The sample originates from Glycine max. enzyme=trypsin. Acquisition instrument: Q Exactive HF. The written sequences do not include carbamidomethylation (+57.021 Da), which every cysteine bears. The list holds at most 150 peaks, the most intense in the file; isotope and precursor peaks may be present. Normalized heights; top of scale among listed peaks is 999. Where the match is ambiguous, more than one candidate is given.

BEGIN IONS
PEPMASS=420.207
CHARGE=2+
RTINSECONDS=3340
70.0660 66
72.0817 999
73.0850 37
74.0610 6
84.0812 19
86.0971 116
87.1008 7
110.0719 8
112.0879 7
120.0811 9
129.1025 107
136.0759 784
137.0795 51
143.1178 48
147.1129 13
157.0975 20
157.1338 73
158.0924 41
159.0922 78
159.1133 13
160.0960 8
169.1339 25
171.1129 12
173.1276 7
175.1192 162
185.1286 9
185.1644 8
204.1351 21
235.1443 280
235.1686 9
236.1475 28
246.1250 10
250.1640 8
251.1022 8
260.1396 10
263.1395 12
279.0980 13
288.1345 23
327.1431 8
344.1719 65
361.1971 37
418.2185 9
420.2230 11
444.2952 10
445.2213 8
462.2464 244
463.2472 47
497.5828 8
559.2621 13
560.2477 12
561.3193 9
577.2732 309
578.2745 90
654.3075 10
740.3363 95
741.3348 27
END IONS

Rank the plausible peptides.
VYPSAM[+15.9949]R
ID confidence: good

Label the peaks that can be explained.
72.0817 [imm. V], 136.0759 [imm. Y], 577.2732 [y5], 235.1443 [a2], 175.1192 [y1], 740.3363 [y6], 578.2745 [y5 M+1], 70.0660 [imm. P], 137.0795 [imm. Y M+1], 158.0924 [y1-NH3], 73.0850 [imm. V M+1], 236.1475 [a2 M+1], 741.3348 [y6 M+1], 559.2621 [y5-H2O], 560.2477 [y5-NH3], 263.1395 [b2], 112.0879 [imm. R-NH3]

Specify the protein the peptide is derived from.
Phosphoinositide phospholipase C (LOC100820253, A0A0R0GLL7), residues 396 to 402; the same sequence is also encoded elsewhere (other genes: 1).

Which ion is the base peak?
That peak, m/z 72.0817, is imm. V: the immonium ion of valine.